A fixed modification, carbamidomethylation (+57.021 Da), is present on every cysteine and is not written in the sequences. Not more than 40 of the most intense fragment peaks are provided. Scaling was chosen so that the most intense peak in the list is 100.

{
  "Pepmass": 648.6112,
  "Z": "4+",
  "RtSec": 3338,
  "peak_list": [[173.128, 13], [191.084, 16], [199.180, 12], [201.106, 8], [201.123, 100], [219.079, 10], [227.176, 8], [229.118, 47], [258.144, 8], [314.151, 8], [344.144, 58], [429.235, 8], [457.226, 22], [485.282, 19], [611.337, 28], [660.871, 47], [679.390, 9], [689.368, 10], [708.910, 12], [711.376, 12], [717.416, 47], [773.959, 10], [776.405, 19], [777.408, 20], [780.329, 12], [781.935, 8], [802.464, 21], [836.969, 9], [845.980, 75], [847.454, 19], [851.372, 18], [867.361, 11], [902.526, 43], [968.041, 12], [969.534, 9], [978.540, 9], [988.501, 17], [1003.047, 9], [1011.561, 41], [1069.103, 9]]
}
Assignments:
191.084	int(SM-CO)
199.180	int(LI-CO)
201.123	a(2)
219.079	int(SM)
227.176	int(LI)
229.118	b(2)
258.144	int(LSG)
344.144	b(3)
429.235	a(4)
457.226	b(4)
611.337	y(11)(2+)
660.871	y(12)(2+)
708.910	y(13)-NH3(2+)
717.416	y(13)(2+)
773.959	y(14)(2+)
802.464	y(15)(2+)
836.969	y(16)-H2O(2+)
845.980	y(16)(2+)
847.454	b(16)-NH3(2+)
902.526	y(17)(2+)
968.041	y(18)(2+)
978.540	y(9)
988.501	b(9)
1003.047	y(19)-NH3(2+)
1011.561	y(19)(2+)
Candidates:
  DLDLISMLSGLLVSRPVNSPLSHK [0.99]
Mods: none | Chemical formula: C114H195N31O35S | Precursor mass error: +0.2 ppm | Intensity explained: 79% | Bond coverage: 13 of 23 | Measured neutral mass: 2590.416 Da

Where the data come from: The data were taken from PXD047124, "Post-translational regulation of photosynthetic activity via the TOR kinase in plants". The sample under study is from Nicotiana benthamiana. The study asks how TOR kinase regulates the chloroplast ppGpp synthase RSH3. Proteomic runs in Nicotiana benthamiana leaves test proximity labelling of proteins by TurboID-LST8 against a TurboID-YFP control (with or without co-expressed RSH3-GFP, 30 min or 2 h biotin). They also map phosphosites on immunoprecipitated RSH3 N-terminal region-GFP after TOR inhibition with AZD-8055 or a mock control. The sample: material: leaf; treatment: AZD-8055 (TOR inhibitor); dose: 10 µM. Digest: trypsin. Mass spectrometer: Q Exactive. Fragmentation method: HCD.